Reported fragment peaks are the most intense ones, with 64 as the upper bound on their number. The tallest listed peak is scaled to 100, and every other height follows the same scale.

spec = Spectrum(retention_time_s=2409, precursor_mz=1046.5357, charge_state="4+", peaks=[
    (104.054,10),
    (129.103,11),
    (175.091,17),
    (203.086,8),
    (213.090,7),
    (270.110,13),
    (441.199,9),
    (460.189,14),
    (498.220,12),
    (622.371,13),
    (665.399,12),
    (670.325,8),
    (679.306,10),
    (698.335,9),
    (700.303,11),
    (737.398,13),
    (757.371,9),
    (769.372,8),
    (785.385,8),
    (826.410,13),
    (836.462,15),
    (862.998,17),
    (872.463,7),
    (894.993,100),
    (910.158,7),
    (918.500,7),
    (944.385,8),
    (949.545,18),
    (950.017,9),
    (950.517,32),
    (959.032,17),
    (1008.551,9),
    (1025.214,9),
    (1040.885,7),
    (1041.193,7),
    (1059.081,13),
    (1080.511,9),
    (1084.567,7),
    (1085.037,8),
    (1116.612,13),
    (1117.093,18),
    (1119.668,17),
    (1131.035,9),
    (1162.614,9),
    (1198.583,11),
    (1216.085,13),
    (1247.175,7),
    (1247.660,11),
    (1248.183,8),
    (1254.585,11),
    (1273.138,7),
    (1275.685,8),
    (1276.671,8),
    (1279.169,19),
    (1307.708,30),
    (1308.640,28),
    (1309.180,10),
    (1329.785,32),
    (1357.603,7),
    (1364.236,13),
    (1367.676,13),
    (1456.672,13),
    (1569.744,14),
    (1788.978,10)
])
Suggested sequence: MVGPDEVEDGKVEVIGPDIDTAQPGSAM[+15.9949]PLGIIVDVYGRK
Confidence in the match: 60%
Peaks accounted for: imm(M) 104.054; y1-H2O 129.103; int(GPD) 270.110; int(PDEV) 441.199; int(PGSAM[+15.9949]) 460.189; y5 622.371; y12++ 665.399; y6 737.398; y7 836.462; y17-CH4SO++ 862.998; y17++ 894.993; y8 949.545; y18-H2O++ 950.017; y18-NH3++ 950.517; y18++ 959.032; y10 1119.668; y12 1329.785; y17 1788.978

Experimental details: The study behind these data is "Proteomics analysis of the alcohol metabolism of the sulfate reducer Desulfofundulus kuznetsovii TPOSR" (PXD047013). Sample: Desulfofundulus sp. TPOSR. Conditions of this sample: strain: TPOSR (DSM 110707); genome: GCF_011393055.1; material: cells; treatment: lactate (20 mM) as electron donor; time: mid-exponential phase. Digestion: trypsin. These are HCD spectra acquired on Orbitrap Exploris 480.